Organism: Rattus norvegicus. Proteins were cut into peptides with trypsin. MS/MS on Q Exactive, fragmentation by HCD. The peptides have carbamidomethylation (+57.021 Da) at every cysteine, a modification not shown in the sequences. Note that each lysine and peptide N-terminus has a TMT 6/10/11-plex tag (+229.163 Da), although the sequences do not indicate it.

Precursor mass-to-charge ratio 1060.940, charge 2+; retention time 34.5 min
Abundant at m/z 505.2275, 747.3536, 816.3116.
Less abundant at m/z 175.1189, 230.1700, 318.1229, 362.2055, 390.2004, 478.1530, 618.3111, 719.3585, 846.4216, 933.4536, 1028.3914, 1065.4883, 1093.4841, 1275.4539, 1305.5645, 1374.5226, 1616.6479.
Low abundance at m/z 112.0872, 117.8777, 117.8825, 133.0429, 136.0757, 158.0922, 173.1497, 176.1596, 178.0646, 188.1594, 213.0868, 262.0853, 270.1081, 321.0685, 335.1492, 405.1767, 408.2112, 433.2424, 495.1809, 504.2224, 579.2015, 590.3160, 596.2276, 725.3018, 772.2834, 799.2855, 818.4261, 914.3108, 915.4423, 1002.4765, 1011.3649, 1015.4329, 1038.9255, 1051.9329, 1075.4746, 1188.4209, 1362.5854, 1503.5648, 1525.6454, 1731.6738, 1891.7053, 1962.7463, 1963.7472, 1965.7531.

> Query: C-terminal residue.
Arginine (R)

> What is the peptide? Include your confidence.
CDLEVSCPDGYTCCR
Confidence in the match: almost certain, 99%

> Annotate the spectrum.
{"y6": 816.3116, "b2": 505.2275, "b4": 747.3536, "b5": 846.4216, "cleaved tag": 230.1700, "y10": 1275.4539, "b9": 1305.5645, "b3": 618.3111, "y8": 1028.3914, "y13": 1616.6479, "b1": 390.2004, "y11": 1374.5226, "y1": 175.1189, "b6": 933.4536, "a1": 362.2055, "b7": 1093.4841, "a4": 719.3585, "y2-17": 318.1229, "y3-17": 478.1530, "a7": 1065.4883, "y12": 1503.5648, "b7-18": 1075.4746, "parent-18^2": 1051.9329, "imm C(cam)": 133.0429, "y9": 1188.4209, "b6-18": 915.4423, "y4-17": 579.2015, "y14": 1731.6738, "a5": 818.4261, "y3": 495.1809, "y4": 596.2276, "y2": 335.1492, "y8-17": 1011.3649, "y6-17": 799.2855, "b10": 1362.5854, "internal PDG": 270.1081, "a3": 590.3160, "imm Y": 136.0757, "internal CC": 321.0685, "b11": 1525.6454, "internal TC": 262.0853, "y1-17": 158.0922, "imm R-17": 112.0872, "y7-17": 914.3108, "internal PD": 213.0868}

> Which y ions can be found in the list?
y1, y2, y3, y4, y6, y8, y9, y10, y11, y12, y13 and y14.

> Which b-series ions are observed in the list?
b1, b2, b3, b4, b5, b6, b7, b9, b10 and b11.

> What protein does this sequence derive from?
Progranulin (Grn, P23785), residues 281 to 295.